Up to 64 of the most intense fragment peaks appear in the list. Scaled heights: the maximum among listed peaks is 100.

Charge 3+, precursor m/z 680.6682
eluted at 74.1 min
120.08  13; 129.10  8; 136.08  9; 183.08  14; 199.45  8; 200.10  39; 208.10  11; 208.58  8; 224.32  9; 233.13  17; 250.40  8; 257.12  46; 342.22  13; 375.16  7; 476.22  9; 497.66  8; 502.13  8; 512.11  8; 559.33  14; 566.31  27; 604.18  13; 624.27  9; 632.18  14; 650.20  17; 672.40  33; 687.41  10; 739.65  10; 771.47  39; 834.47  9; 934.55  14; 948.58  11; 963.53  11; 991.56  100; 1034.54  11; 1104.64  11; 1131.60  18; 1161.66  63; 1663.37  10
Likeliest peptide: M[Oxidation]LSFEPSTPAEFQAVLEK
Posterior probability: 90%
Lower-ranked matches: none
Mods: oxidation on M1
Elemental formula: C92H142N20O30S
Calculated monoisotopic mass: 2038.9921 Da
Error: -4.6 ppm
Matched intensity: 19%
Precursor neutral mass: 2038.983 Da
Residues the ladder does not order: M1-E5, P6-T8, Q13-K18
Interpreted peaks: 120.08 imm F, 129.10 y1-H2O, 233.13 a2, 566.31 y10 2+, 624.27 b5, 687.41 y6, 834.47 y7, 963.53 y8, 1034.54 y9, 1131.60 y10

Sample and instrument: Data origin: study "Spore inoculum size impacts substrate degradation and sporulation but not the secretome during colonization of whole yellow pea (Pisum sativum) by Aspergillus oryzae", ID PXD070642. The study covers Lathyrus oleraceus and Aspergillus oryzae RIB40. Conditions of this sample: material: aqueous extract of colonized pea; time: 7 days; medium: whole yellow pea (solid-state fermentation). The enzyme used for digestion was trypsin. The instrument used was Orbitrap Exploris 480.